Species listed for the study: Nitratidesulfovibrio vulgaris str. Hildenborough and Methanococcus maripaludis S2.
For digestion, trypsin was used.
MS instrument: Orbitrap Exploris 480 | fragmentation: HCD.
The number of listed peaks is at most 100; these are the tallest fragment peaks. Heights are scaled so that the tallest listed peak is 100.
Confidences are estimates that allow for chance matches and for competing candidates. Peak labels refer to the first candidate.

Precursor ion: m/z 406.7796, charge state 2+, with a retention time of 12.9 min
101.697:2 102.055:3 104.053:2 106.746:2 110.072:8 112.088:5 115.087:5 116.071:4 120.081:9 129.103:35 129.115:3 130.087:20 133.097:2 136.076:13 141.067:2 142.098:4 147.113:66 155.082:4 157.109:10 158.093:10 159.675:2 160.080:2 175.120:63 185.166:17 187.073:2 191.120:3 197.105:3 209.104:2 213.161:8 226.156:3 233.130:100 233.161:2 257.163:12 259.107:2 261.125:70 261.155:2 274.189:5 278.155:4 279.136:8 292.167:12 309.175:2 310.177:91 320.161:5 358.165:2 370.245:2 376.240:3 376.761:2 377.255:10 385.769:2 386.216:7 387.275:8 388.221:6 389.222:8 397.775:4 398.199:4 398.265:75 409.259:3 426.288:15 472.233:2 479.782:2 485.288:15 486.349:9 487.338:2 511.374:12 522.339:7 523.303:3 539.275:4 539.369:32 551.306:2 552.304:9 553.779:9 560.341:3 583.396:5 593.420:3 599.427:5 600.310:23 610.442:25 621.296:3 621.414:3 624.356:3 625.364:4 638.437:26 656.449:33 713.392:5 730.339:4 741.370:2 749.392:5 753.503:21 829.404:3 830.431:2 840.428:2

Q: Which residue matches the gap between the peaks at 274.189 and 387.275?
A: Observed 113.086, residue mass 113.084, matched to leucine or isoleucine (L/I).

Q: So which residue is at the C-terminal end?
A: R (arginine).

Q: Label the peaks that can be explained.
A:
* 175.120 = y1 +R
* 274.189 = y2 +V
* 387.275 = y3 +I
* 599.427 = y5 +IV
* 656.449 = y6 +G
* 426.288 = b4
* 539.369 = b5 +I
* 638.437 = b6 +V
* 157.109 = y1-H2O
* 158.093 = y1-NH3
* 257.163 = y2-NH3
* 370.245 = y3-NH3
* 197.105 = b2-NH3
* 409.259 = b4-NH3
* 522.339 = b5-NH3
* 621.414 = b6-NH3
* 129.115 = a1
* 511.374 = a5
* 610.442 = a6
* 397.775 = precursor-H2O++
* 398.265 = precursor-NH3++
* 112.088 = imm(R-NH3)

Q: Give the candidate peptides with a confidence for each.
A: RGIVIVR [0.99]

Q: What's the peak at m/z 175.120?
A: The ion y1 gives the peak at m/z 175.120; it corresponds to the last residue (R), charge 1+.

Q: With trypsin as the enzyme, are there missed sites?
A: Missed cleavage count: 1; located after R1.